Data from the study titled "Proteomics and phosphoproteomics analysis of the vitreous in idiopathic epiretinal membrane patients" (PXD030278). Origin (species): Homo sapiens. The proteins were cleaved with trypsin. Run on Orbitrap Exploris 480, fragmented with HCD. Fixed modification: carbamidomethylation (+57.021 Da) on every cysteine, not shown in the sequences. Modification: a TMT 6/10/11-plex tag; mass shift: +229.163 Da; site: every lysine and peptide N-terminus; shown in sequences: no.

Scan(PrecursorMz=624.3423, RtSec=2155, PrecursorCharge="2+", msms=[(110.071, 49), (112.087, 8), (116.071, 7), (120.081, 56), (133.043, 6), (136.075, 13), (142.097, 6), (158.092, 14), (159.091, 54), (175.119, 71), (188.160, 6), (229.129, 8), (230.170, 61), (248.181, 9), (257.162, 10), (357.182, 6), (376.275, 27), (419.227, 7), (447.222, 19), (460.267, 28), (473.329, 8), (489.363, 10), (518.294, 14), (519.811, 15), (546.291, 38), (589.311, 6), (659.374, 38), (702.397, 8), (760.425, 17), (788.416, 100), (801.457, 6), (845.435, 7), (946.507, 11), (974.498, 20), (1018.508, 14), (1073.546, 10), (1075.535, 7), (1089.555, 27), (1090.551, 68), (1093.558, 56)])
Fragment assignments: imm. R-NH3 112.087, imm. C(cam) 133.043, y1-NH3 158.092, imm. W 159.091, y1 175.119, intact tag 230.170, y2-NH3 257.162, a2 419.227, b2 447.222, y3 460.267, a3 518.294, b3 546.291, y4 589.311, b4 659.374, y5 702.397, a5 760.425, b5 788.416, y6 801.457, a6 946.507, b6 974.498
Top hit: GCVLEWVR - almost certain
Modified residues: only the fixed ones
Precursor error: +0.4 ppm
Explained intensity: 57%
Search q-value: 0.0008
Source protein: Putative phospholipase B-like 2 (PLBD2, Q8NHP8)
Residues: 341-348
Organism: Homo sapiens
Order not fixed by the main ion series: G1-C2